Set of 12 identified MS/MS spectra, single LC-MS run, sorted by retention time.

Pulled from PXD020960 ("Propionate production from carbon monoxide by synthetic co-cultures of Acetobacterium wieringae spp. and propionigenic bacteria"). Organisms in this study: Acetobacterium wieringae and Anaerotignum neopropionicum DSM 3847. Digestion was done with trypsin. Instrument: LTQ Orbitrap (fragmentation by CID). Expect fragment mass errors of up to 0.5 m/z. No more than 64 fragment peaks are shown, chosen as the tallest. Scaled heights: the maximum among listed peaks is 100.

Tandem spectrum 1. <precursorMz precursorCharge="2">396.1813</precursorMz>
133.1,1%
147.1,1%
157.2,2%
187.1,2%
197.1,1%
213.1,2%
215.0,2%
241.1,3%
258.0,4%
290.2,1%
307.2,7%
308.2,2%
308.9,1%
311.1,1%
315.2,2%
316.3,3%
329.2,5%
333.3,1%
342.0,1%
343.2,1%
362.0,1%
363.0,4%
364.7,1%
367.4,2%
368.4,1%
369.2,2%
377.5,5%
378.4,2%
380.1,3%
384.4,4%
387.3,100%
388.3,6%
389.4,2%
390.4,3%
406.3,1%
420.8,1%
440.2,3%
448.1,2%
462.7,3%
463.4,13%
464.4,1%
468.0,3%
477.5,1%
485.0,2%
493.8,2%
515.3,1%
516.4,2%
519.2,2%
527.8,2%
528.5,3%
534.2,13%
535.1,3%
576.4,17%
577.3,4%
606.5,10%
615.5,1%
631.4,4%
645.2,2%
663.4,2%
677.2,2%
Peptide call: C(cam)PAGVC(cam)K
Certainty: 99%
Matched peaks: 258.0 [b2]; 307.2 [y2]; 316.3 [y6++]; 329.2 [b3]; 387.3 [p-H2O++]; 463.4 [y4]; 464.4 [y4 isotope]; 534.2 [y5]; 535.1 [y5 isotope]; 631.4 [y6]; 645.2 [b6]

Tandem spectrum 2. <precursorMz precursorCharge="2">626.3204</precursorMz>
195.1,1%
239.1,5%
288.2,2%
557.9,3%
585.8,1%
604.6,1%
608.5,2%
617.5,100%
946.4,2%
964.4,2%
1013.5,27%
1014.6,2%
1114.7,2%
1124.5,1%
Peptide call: HTPEIEQELR
Certainty: 90%
Matched peaks: 239.1 [b2]; 288.2 [y2]; 557.9 [y9++]; 617.5 [p-H2O++]; 946.4 [b8-H2O]; 964.4 [b8]; 1013.5 [y8]; 1014.6 [y8 isotope]

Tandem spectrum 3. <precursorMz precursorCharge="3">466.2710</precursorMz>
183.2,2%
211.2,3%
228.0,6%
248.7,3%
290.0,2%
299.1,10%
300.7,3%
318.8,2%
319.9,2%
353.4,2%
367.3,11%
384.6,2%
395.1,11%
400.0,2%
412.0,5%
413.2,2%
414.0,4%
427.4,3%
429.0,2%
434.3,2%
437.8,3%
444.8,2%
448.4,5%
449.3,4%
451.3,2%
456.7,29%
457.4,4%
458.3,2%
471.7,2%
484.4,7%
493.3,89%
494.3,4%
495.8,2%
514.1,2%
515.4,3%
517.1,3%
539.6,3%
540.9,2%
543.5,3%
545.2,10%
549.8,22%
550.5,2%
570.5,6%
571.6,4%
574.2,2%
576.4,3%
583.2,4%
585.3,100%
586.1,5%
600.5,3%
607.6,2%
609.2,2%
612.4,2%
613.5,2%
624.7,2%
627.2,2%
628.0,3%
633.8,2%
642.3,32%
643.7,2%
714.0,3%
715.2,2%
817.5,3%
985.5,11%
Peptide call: INAIPGLSC(cam)VKPK
Certainty: 99%
Matched peaks: 228.0 [b2]; 299.1 [b3]; 367.3 [y10+++]; 395.1 [b4-NH3]; 412.0 [b4]; 444.8 [y8++]; 493.3 [y9++]; 549.8 [y10++]; 585.3 [y11++]; 642.3 [y12++]; 985.5 [y9]

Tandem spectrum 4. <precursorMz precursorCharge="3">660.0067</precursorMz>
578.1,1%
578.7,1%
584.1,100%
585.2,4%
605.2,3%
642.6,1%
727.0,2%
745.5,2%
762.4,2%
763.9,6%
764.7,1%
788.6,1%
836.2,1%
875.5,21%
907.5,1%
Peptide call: DIPEASRPSVYNGALNFK
Certainty: 90%
Matched peaks: 584.1 [y16+++]; 605.2 [y11++]; 875.5 [y16++]

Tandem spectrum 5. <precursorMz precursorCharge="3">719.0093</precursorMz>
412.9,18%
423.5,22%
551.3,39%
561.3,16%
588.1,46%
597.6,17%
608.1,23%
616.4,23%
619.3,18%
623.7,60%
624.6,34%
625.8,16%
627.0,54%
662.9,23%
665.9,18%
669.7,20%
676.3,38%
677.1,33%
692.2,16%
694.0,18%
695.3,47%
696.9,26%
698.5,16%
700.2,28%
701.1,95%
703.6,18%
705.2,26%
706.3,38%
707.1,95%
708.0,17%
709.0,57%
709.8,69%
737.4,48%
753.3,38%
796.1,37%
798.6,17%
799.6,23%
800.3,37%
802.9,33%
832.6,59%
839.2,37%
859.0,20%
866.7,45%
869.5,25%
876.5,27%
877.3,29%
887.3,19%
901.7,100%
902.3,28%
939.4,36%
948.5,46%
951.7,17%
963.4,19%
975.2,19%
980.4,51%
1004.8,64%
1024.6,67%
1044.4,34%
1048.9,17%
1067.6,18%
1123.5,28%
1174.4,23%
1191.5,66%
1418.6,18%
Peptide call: SPLTGC(cam)IASSNSGGEWGAYLK
Certainty: 90%
Matched peaks: 551.3 [y5]; 588.1 [b12++]; 616.4 [b6]; 625.8 [y12-H2O++]; 709.8 [b15++]; 737.4 [y6]; 800.3 [b8]; 802.9 [b16++]; 866.7 [b18++]; 887.3 [b9]; 939.4 [b19-H2O++]; 948.5 [b19++]; 963.4 [y9-NH3]; 980.4 [y9]; 1004.8 [b20++]; 1067.6 [y10]; 1418.6 [b15]

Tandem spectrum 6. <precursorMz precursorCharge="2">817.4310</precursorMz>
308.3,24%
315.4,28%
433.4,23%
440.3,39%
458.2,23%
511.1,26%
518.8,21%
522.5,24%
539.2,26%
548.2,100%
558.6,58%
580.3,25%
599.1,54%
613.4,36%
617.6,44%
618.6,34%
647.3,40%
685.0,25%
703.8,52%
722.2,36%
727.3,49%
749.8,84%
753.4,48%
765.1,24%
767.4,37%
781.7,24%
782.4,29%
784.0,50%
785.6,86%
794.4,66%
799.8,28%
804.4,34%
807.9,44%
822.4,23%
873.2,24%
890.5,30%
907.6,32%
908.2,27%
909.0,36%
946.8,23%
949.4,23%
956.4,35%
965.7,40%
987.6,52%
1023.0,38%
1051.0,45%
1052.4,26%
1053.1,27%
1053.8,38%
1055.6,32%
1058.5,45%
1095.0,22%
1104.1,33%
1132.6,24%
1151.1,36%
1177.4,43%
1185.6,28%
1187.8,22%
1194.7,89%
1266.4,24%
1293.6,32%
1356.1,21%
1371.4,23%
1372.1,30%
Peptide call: VQLVGDDIFVTNTGR
Certainty: 99%
Matched peaks: 440.3 [b4]; 548.2 [y5]; 647.3 [y6]; 703.8 [y13++]; 727.3 [b7]; 794.4 [y7]; 822.4 [b8-H2O]; 890.5 [y8-NH3]; 907.6 [y8]; 987.6 [b9]; 1187.8 [b11]; 1194.7 [y11]; 1293.6 [y12]

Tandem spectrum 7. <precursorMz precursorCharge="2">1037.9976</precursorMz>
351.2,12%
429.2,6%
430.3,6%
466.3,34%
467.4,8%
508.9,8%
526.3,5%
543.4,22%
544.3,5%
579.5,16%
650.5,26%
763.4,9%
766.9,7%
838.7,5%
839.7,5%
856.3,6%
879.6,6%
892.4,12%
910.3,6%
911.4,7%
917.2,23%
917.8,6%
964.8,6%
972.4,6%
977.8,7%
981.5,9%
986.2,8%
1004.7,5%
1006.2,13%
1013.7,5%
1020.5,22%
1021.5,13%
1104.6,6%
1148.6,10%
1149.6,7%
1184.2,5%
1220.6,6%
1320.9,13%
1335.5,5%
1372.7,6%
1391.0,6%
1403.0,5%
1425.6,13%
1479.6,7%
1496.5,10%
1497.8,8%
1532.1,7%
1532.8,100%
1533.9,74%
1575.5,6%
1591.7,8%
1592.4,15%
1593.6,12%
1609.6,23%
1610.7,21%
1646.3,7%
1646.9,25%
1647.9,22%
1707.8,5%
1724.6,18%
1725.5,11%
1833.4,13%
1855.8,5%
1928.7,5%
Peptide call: NQWNPDTAQQELAIDFGK
Certainty: 99%
Matched peaks: 351.2 [y3]; 429.2 [b3]; 466.3 [y4]; 467.4 [y4 isotope]; 526.3 [b4-NH3]; 543.4 [b4]; 544.3 [b4 isotope]; 579.5 [y5]; 650.5 [y6]; 763.4 [y7]; 766.9 [y14++]; 856.3 [b7]; 892.4 [y8]; 910.3 [b8-NH3]; 917.2 [y16++]; 981.5 [y17++]; 1020.5 [y9]; 1021.5 [y9 isotope]; 1148.6 [y10]; 1149.6 [y10 isotope]; 1320.9 [y12]; 1425.6 [b12]; 1479.6 [b13-NH3]; 1496.5 [b13]; 1532.8 [y14]; 1533.9 [y14 isotope]; 1591.7 [b14-H2O]; 1609.6 [b14]; 1610.7 [b14 isotope]; 1646.9 [y15]; 1647.9 [y15 isotope]; 1707.8 [b15-NH3]; 1724.6 [b15]; 1725.5 [b15 isotope]; 1928.7 [b17]

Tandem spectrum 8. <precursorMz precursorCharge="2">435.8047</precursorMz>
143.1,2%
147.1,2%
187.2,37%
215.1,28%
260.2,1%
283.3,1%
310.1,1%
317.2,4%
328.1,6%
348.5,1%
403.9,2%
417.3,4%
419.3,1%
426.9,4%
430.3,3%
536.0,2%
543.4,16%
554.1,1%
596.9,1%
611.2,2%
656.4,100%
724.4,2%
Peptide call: TLILLGIK
Certainty: 99%
Matched peaks: 147.1 [y1]; 187.2 [a2]; 215.1 [b2]; 317.2 [y3]; 328.1 [b3]; 426.9 [p-H2O++]; 430.3 [y4]; 543.4 [y5]; 611.2 [b6]; 656.4 [y6]

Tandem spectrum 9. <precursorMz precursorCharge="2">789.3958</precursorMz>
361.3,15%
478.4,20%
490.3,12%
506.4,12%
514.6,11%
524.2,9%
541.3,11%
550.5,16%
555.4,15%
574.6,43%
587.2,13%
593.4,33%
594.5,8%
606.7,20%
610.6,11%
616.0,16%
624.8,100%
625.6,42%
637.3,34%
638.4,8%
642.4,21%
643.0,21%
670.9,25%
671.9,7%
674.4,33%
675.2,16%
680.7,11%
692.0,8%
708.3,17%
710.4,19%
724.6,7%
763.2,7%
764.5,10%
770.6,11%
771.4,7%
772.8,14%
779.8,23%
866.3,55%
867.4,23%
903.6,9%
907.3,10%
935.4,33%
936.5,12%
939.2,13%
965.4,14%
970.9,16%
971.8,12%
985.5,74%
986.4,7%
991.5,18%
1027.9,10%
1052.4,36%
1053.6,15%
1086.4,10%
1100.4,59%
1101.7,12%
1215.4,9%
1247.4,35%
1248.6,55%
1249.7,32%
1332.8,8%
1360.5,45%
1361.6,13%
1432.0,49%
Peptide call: ALMDRPWDDFIAK
Certainty: 99%
Matched peaks: 478.4 [y4]; 574.6 [y9++]; 587.2 [b5]; 593.4 [y5]; 594.5 [y5 isotope]; 708.3 [y6]; 985.5 [b8]; 986.4 [b8 isotope]; 991.5 [y8]; 1100.4 [b9]; 1247.4 [b10]; 1332.8 [a11]; 1360.5 [b11]; 1361.6 [b11 isotope]

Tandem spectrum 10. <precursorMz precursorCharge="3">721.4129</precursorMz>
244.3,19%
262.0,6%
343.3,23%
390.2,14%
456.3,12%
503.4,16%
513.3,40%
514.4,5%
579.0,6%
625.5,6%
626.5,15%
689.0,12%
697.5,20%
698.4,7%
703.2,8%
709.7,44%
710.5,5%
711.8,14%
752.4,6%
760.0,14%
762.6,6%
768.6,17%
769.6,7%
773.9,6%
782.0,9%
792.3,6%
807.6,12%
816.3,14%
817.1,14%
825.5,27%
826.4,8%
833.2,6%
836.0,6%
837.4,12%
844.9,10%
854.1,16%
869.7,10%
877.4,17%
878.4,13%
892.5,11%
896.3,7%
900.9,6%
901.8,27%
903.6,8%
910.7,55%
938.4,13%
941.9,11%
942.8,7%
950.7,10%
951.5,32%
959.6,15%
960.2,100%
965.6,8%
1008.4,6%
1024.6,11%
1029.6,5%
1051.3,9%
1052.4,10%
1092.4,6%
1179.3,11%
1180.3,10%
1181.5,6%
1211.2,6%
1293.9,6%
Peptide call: LNKPQSTFLYTTAALGIVPK
Certainty: 99%
Matched peaks: 244.3 [y2]; 343.3 [y3]; 456.3 [y4]; 513.3 [y5]; 514.4 [y5 isotope]; 626.5 [y6]; 697.5 [y7]; 698.4 [y7 isotope]; 752.4 [b7-NH3]; 760.0 [b14-H2O++]; 768.6 [y8]; 825.5 [b15++]; 854.1 [b16++]; 869.7 [y9]; 901.8 [b17-H2O++]; 910.7 [b17++]; 951.5 [b18-H2O++ or b18-NH3++]; 960.2 [b18++]; 1029.6 [b9]; 1293.9 [b11]

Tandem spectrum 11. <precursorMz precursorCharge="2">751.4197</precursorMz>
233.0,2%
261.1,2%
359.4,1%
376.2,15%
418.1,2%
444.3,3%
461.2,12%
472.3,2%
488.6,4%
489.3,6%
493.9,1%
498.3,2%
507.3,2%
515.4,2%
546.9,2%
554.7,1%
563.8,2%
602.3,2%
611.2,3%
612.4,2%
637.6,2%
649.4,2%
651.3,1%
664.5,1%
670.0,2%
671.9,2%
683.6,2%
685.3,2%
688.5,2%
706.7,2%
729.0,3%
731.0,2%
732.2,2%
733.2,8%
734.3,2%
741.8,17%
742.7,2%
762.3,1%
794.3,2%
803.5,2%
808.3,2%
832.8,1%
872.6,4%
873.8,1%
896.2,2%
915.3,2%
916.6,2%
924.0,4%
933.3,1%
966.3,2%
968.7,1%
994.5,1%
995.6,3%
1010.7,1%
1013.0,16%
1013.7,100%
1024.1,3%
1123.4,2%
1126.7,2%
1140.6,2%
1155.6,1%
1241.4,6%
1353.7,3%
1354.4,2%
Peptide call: LFDIPLDQAAGTLK
Certainty: 99%
Matched peaks: 376.2 [b3]; 461.2 [a4]; 563.8 [y11++]; 803.5 [y8]; 1013.7 [y10]; 1126.7 [y11]

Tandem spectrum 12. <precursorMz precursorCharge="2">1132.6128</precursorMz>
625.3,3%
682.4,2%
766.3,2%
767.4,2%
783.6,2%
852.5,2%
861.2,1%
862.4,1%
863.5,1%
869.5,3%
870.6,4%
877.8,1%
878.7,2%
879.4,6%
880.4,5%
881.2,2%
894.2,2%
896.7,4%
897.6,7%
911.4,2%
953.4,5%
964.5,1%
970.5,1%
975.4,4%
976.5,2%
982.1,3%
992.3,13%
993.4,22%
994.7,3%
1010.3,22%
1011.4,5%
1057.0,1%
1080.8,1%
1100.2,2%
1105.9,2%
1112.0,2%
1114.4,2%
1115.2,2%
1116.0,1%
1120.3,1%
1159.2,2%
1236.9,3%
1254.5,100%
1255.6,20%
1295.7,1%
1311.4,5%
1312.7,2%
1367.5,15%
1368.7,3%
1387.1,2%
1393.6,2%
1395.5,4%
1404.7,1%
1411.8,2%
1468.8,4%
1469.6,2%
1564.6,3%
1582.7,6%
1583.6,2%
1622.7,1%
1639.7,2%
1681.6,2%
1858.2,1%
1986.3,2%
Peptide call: ILINEVNTLPGFTNISMYPK
Certainty: 90%
Matched peaks: 625.3 [y5]; 869.5 [a8]; 879.4 [b8-H2O]; 897.6 [b8]; 953.4 [y8]; 992.3 [b9-H2O]; 993.4 [b9-NH3]; 1010.3 [b9 or y18-H2O++]; 1254.5 [y11]; 1255.6 [y11 isotope]; 1367.5 [y12]; 1395.5 [b13-NH3]; 1468.8 [y13]; 1469.6 [y13 isotope]; 1564.6 [y14-H2O]; 1582.7 [y14]; 1583.6 [y14 isotope]; 1681.6 [y15]